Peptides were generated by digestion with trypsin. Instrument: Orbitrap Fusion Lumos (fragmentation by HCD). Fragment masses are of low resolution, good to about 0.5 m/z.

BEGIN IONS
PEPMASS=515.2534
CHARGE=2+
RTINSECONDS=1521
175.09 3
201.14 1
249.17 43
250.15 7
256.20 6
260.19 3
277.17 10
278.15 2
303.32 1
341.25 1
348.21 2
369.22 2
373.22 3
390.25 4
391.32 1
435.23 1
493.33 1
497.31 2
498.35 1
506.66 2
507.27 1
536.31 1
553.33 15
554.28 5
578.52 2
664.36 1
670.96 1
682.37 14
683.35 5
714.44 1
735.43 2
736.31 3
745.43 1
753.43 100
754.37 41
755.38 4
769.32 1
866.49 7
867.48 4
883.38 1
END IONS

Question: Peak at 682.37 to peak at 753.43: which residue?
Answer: A gap of 71.06 fits alanine (A), residue mass 71.04.

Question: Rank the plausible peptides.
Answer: YIAEYSQR (prob. 0.99)

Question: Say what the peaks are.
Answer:
* 175.09 = y1
* 249.17 = a2
* 260.19 = b2-NH3
* 277.17 = b2
* 348.21 = b3
* 373.22 = y3-NH3
* 390.25 = y3
* 391.32 = y3+i
* 553.33 = y4
* 554.28 = y4+i
* 682.37 = y5
* 683.35 = y5+i
* 736.31 = y6-NH3
* 753.43 = y6
* 754.37 = y6+i
* 866.49 = y7
* 867.48 = y7+i

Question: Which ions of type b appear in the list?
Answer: b2 and b3.

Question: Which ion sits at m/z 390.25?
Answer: The m/z 390.25 peak is y3, meaning the last 3 residues (SQR), charge 1+.

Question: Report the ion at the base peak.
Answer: m/z 753.43 = y6; the last 6 residues (AEYSQR), charge 1+.